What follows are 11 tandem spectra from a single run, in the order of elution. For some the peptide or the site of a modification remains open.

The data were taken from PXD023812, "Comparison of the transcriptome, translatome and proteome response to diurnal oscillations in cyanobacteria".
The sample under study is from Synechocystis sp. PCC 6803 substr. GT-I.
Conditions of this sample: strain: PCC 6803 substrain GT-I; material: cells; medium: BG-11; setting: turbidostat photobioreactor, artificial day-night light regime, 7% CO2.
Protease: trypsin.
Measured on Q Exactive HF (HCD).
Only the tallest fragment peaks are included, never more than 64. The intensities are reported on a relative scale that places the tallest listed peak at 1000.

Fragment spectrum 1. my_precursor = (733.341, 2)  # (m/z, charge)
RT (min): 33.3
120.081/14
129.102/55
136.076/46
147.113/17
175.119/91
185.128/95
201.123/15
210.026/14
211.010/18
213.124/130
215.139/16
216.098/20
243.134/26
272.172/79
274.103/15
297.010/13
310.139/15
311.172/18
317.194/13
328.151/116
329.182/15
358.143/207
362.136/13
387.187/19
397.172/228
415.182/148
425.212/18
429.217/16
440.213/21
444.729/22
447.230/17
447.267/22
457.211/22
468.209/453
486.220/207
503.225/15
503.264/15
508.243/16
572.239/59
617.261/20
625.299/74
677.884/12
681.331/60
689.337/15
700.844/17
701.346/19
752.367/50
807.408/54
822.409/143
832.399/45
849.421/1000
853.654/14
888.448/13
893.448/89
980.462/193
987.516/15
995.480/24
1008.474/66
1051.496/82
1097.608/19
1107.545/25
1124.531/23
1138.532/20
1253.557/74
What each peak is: 136.076 is imm. Y; 175.119 is y1; 185.128 is a2; 213.124 is b2; 274.103 is internal DSA; 310.139 is b3-H2O; 328.151 is b3; 387.187 is a4; 397.172 is b4-H2O; 415.182 is b4; 425.212 is y8 2+; 468.209 is b5-H2O; 486.220 is b5; 503.225 is internal PAGNY; 617.261 is b6; 681.331 is y6; 752.367 is y7; 832.399 is y8-NH3; 849.421 is y8; 980.462 is y9; 1051.496 is y10; 1138.532 is y11; 1253.557 is y12
Match: [Delta:H(2)C(2)]-VSDSAMPAGNYATR [high]
Monoisotopic mass: 1464.6667 Da; Explained intensity: 69%; Taxon: Synechocystis sp.

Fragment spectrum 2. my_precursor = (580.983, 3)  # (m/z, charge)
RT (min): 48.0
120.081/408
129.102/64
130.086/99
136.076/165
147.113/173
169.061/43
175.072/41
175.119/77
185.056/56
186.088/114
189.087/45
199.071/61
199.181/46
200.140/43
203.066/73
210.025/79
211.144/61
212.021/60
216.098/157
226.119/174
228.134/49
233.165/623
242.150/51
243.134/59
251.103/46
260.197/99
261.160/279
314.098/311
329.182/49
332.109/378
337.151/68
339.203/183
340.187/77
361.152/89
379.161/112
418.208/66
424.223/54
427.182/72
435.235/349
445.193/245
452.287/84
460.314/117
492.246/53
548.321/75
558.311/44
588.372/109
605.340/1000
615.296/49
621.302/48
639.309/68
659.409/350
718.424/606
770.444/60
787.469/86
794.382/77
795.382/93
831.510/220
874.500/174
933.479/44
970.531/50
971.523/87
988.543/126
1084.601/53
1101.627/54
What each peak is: 120.081 is imm. F; 129.102 is y1-H2O; 130.086 is y1-NH3; 136.076 is imm. Y; 147.113 is y1; 233.165 is a2; 260.197 is y2; 261.160 is b2; 329.182 is internal SQL; 361.152 is internal YSQ-H2O; 379.161 is internal YSQ; 424.223 is b3; 460.314 is y4; 492.246 is internal IYSQ; 588.372 is y5; 621.302 is b5-H2O; 639.309 is b5; 659.409 is y6; 770.444 is y7-NH3; 787.469 is y7; 874.500 is y8; 970.531 is y9-H2O; 971.523 is y9-NH3; 988.543 is y9; 1084.601 is y10-NH3; 1101.627 is y10
Match: FIYSQLNSQAQSLIK selected as M+1 [very high]
Monoisotopic mass: 1738.9254 Da; Explained intensity: 40%; Taxon: Synechocystis sp.

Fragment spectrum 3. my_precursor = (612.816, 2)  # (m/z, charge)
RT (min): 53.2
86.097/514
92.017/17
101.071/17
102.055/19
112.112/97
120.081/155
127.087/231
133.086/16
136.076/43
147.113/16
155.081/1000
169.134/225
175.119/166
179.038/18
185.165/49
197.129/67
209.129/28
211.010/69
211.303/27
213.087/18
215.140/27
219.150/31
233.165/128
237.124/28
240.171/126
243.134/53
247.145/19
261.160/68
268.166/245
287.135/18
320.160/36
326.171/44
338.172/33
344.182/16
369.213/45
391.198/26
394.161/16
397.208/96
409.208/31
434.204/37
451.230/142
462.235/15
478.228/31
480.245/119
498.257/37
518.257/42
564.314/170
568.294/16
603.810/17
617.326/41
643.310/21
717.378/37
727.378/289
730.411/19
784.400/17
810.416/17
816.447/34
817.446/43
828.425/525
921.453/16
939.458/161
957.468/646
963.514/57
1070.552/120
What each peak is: 86.097 is imm. L/I; 102.055 is imm. E; 120.081 is imm. F; 127.087 is a2; 136.076 is imm. Y; 155.081 is b2; 175.119 is y1; 215.140 is internal IE-CO; 233.165 is internal LF-CO; 240.171 is a3; 243.134 is internal IE; 261.160 is internal LF; 268.166 is b3; 287.135 is y2-NH3; 326.171 is internal IET-H2O; 344.182 is internal IET; 369.213 is a4; 394.161 is internal ETY; 397.208 is b4; 434.204 is y3-NH3; 451.230 is y3; 480.245 is b5-H2O; 498.257 is b5; 564.314 is y4; 603.810 is prec-H2O 2+; 643.310 is b6-H2O; 727.378 is y5; 810.416 is y6-H2O; 828.425 is y6; 939.458 is y7-H2O; 957.468 is y7; 1070.552 is y8
Match: [Delta:H(2)C(2)]-AGIETYLFER [high]
Monoisotopic mass: 1223.6186 Da; Explained intensity: 81%; Taxon: Synechocystis sp.

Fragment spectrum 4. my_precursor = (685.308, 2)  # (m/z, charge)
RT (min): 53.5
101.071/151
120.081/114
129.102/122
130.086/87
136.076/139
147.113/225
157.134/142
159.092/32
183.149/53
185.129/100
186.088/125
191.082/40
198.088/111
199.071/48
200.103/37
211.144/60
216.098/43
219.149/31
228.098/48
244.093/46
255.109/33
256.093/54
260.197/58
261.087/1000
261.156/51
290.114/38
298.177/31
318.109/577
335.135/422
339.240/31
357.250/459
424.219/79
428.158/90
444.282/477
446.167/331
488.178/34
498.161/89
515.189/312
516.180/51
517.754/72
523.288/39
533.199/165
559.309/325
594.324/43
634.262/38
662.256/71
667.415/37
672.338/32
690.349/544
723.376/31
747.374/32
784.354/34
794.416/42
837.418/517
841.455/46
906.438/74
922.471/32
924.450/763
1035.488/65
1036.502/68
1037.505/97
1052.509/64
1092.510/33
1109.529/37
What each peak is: 101.071 is imm. Q; 120.081 is imm. F; 129.102 is y1-H2O; 130.086 is y1-NH3; 136.076 is imm. Y; 147.113 is y1; 183.149 is internal PL-CO; 186.088 is internal GQ; 198.088 is internal QS-H2O; 211.144 is internal PL; 216.098 is internal QS; 260.197 is y2; 261.087 is b2; 290.114 is a3; 298.177 is internal SPL; 318.109 is b3; 339.240 is y3-H2O; 357.250 is y3; 428.158 is b4-H2O; 444.282 is y4; 446.167 is b4; 515.189 is b5-H2O; 517.754 is y9-H2O 2+; 533.199 is b5; 559.309 is y5; 662.256 is b6-H2O; 672.338 is y6-H2O; 690.349 is y6; 837.418 is y7; 906.438 is y8-H2O; 924.450 is y8; 1035.488 is y9-NH3; 1052.509 is y9; 1092.510 is y10-NH3; 1109.529 is y10
Match: YN[Ammonia-loss]GQSFMDSPLK [moderate]

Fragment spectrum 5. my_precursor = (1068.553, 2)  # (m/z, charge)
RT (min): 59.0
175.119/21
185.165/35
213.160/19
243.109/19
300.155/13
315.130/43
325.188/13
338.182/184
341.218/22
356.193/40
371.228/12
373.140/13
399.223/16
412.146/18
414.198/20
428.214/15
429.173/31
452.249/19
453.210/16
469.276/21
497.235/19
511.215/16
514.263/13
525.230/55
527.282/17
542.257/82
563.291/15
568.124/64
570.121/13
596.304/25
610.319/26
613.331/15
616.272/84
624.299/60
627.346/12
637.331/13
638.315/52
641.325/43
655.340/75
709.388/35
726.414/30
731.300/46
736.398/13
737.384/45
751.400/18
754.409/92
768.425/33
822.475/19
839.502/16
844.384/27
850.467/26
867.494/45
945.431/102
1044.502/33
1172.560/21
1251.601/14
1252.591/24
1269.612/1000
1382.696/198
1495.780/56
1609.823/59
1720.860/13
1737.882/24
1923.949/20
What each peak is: 175.119 is y1; 185.165 is a2; 213.160 is b2; 243.109 is internal QN; 315.130 is internal N[Deamidated]AQ; 325.188 is internal PQV; 338.182 is y2; 341.218 is internal NLL; 356.193 is internal QNL; 371.228 is a4; 399.223 is b4; 414.198 is internal VN[Deamidated]AQ; 429.173 is internal N[Deamidated]AQN; 453.210 is y3; 469.276 is internal QNLL; 527.282 is b5; 613.331 is a6; 616.272 is y4; 624.299 is b6-NH3; 641.325 is b6; 726.414 is a7; 731.300 is y5; 736.398 is b7-H2O; 737.384 is b7-NH3; 754.409 is b7; 839.502 is a8; 844.384 is y6; 850.467 is b8-NH3; 867.494 is b8; 945.431 is y7; 1044.502 is y8; 1172.560 is y9; 1251.601 is y10-H2O; 1252.591 is y10-NH3; 1269.612 is y10; 1382.696 is y11; 1495.780 is y12; 1609.823 is y13; 1720.860 is y14-NH3; 1737.882 is y14; 1923.949 is y16
Match: IVN[Deamidated]AQNLLPQVTIDYDYR [very high]
Monoisotopic mass: 2135.0899 Da; Explained intensity: 80%; Taxon: Synechocystis sp.

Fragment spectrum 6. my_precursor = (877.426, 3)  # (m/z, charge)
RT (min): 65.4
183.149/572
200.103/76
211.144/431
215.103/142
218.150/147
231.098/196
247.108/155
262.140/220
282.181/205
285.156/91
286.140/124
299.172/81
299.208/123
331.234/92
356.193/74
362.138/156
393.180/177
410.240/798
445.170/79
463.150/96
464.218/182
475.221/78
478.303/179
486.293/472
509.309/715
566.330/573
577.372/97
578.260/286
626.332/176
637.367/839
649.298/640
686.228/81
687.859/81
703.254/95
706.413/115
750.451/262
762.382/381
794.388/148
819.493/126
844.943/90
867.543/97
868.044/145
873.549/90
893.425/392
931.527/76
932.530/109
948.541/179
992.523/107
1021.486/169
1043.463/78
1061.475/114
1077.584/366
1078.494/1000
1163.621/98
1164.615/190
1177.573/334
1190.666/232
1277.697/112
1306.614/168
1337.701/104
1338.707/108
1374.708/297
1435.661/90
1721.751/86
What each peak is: 218.150 is y2; 331.234 is y3; 478.303 is y4; 577.372 is y5; 706.413 is y6; 819.493 is y7; 948.541 is y8; 1077.584 is y9; 1190.666 is y10
Match: FC[Carbamidomethyl]PMQ[Deamidated]TKVDAEMLEELEVFLAK selected as M+1 [high]
Monoisotopic mass: 2628.2525 Da; Explained intensity: 11%; Taxon: Synechocystis sp.

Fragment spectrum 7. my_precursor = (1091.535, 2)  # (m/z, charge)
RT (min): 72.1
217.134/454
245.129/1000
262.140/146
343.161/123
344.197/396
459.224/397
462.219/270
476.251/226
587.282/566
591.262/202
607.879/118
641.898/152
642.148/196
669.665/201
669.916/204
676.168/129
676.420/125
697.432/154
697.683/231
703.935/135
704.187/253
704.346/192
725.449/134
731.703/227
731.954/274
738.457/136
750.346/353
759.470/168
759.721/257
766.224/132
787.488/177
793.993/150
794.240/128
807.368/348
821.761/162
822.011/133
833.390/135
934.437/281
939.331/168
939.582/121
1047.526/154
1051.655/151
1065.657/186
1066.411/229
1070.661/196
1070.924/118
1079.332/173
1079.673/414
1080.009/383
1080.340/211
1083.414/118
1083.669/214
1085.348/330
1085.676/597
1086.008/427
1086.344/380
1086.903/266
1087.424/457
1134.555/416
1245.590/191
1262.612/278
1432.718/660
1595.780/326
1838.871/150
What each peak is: 217.134 is a2; 245.129 is b2; 262.140 is y2; 343.161 is internal VDQ; 344.197 is b3; 459.224 is b4; 462.219 is y4; 587.282 is b5; 591.262 is y5; 704.346 is y6; 750.346 is b6; 807.368 is b7; 833.390 is y7; 934.437 is y8; 1047.526 is y9; 1134.555 is y10; 1245.590 is y11-NH3; 1262.612 is y11; 1432.718 is y13; 1595.780 is y14; 1838.871 is y16
Match: [Delta:H(2)C(2)]-FAVDQYGLQSLTELEAEDK [high]
Monoisotopic mass: 2181.0477 Da; Explained intensity: 43%; Taxon: Synechocystis sp.

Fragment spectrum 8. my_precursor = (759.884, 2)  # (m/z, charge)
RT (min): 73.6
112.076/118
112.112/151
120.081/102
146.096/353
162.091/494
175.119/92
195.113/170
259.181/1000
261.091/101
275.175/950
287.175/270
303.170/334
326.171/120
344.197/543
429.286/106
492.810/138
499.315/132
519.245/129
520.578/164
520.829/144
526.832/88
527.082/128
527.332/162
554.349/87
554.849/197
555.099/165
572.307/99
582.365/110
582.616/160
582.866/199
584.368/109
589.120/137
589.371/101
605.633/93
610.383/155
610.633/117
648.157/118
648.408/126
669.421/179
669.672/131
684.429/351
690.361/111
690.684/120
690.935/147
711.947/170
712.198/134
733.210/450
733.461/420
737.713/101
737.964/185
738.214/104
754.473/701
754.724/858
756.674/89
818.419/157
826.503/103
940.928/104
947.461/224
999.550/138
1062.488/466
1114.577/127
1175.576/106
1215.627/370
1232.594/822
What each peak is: 112.112 is a1; 120.081 is imm. F; 175.119 is y1; 259.181 is a2; 287.175 is b2; 344.197 is b3; 572.307 is b5; 690.361 is y6; 818.419 is y7; 947.461 is y8; 1062.488 is y9; 1175.576 is y10; 1232.594 is y11
Match: [Delta:H(2)C(2)]-LFGLDEQEAAMLR [moderate]

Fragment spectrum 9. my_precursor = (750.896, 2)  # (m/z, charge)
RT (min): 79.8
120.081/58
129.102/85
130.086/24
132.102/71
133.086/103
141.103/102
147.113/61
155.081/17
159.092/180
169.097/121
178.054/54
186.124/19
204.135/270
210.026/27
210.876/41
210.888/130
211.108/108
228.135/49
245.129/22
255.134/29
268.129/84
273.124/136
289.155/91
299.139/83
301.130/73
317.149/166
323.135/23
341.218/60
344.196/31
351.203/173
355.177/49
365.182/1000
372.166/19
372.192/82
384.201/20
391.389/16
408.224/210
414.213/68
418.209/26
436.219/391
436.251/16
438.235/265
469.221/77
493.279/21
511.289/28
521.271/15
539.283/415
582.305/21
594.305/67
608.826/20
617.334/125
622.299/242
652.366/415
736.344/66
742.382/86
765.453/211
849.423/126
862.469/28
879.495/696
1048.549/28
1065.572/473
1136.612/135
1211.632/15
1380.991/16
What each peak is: 120.081 is imm. F; 129.102 is y1-H2O; 130.086 is y1-NH3; 141.103 is internal PA-CO; 147.113 is y1; 155.081 is internal GP; 159.092 is imm. W; 169.097 is internal PA; 186.124 is y2-H2O; 204.135 is y2; 211.108 is b2; 228.135 is internal NI; 268.129 is b3; 301.130 is internal WN; 323.135 is internal N[Ammonia-loss]GPA; 341.218 is internal NII; 351.203 is y3; 355.177 is internal PAW; 365.182 is b4; 372.166 is internal AWN; 408.224 is a5; 414.213 is internal WNI; 418.209 is b5-H2O; 436.219 is b5; 438.235 is y4; 469.221 is internal PAWN; 521.271 is y5-H2O; 539.283 is y5; 582.305 is internal PAWNI; 594.305 is a6; 608.826 is y11-NH3 2+; 617.334 is y11 2+; 622.299 is b6; 652.366 is y6; 736.344 is b7; 742.382 is prec-NH3 2+; 765.453 is y7; 849.423 is b8; 862.469 is y8-NH3; 879.495 is y8; 1048.549 is y9-NH3; 1065.572 is y9; 1136.612 is y10
Match: LN[Ammonia-loss]GPAWNIITSFGK [low]

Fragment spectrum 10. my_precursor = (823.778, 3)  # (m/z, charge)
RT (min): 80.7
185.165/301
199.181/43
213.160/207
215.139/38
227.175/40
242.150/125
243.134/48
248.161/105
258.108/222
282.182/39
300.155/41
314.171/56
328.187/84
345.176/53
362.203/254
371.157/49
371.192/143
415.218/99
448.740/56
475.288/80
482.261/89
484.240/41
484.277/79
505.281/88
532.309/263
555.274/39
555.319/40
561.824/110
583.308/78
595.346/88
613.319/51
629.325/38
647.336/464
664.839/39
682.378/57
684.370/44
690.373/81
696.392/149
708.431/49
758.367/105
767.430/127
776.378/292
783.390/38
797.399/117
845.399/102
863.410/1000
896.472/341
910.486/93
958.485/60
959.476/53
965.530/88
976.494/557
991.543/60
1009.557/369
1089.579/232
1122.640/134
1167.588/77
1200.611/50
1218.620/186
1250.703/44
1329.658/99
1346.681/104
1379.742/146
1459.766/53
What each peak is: 185.165 is a2; 199.181 is internal II-CO; 213.160 is b2; 215.139 is internal EI-CO; 227.175 is internal II; 242.150 is internal IQ; 243.134 is internal EI; 248.161 is y2; 258.108 is internal QE; 282.182 is internal PAL; 314.171 is internal LAE; 328.187 is b3; 345.176 is y3-NH3; 362.203 is y3; 371.157 is internal DSPA; 371.192 is internal IQE; 415.218 is b4; 475.288 is y4; 482.261 is internal PALAE; 484.277 is internal EIIQ; 532.309 is y5; 583.308 is b6; 595.346 is internal PALAEI; 629.325 is y6-H2O; 647.336 is y6; 664.839 is y12-H2O 2+; 696.392 is b7; 758.367 is y7-H2O; 767.430 is b8; 776.378 is y7; 845.399 is y8-H2O; 863.410 is y8; 896.472 is b9; 958.485 is y9-H2O; 959.476 is y9-NH3; 976.494 is y9; 991.543 is b10-H2O; 1009.557 is b10; 1089.579 is y10; 1122.640 is b11; 1200.611 is y11-H2O; 1218.620 is y11; 1250.703 is b12; 1329.658 is y12-NH3; 1346.681 is y12; 1379.742 is b13; 1459.766 is y13
Match: IVDSPALAEIIQELLSEN[Deamidated]GINTK selected as M+1 [high]
Monoisotopic mass: 2467.3058 Da; Explained intensity: 87%; Taxon: Synechocystis sp.

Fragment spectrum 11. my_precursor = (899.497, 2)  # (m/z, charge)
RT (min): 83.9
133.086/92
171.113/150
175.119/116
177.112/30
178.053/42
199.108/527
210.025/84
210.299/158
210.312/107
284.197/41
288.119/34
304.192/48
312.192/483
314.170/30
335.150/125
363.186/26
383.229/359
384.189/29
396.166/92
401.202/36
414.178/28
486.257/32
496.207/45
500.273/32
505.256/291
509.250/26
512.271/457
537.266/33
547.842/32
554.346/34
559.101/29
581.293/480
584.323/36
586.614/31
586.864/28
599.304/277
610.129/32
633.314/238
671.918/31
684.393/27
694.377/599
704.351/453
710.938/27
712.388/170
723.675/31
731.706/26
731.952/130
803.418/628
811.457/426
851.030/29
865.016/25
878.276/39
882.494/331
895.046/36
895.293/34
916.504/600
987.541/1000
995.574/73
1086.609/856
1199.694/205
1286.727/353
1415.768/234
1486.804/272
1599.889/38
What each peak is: 171.113 is a2; 175.119 is y1; 199.108 is b2; 284.197 is a3; 288.119 is internal AES; 312.192 is b3; 314.170 is internal IAE; 335.150 is y2; 383.229 is b4; 401.202 is internal IAES; 505.256 is y4; 512.271 is b5; 581.293 is b6-H2O; 599.304 is b6; 633.314 is y5; 684.393 is a7; 694.377 is b7-H2O; 704.351 is y6; 712.388 is b7; 803.418 is y7; 811.457 is b8; 882.494 is b9; 916.504 is y8; 987.541 is y9; 995.574 is b10; 1086.609 is y10; 1199.694 is y11; 1286.727 is y12; 1415.768 is y13; 1486.804 is y14; 1599.889 is y15
Match: [Delta:H(2)C(2)]-TAIAESLVAIVAQGLC[Carbamidomethyl]R [high]
Monoisotopic mass: 1796.9819 Da; Explained intensity: 87%; Taxon: Synechocystis sp.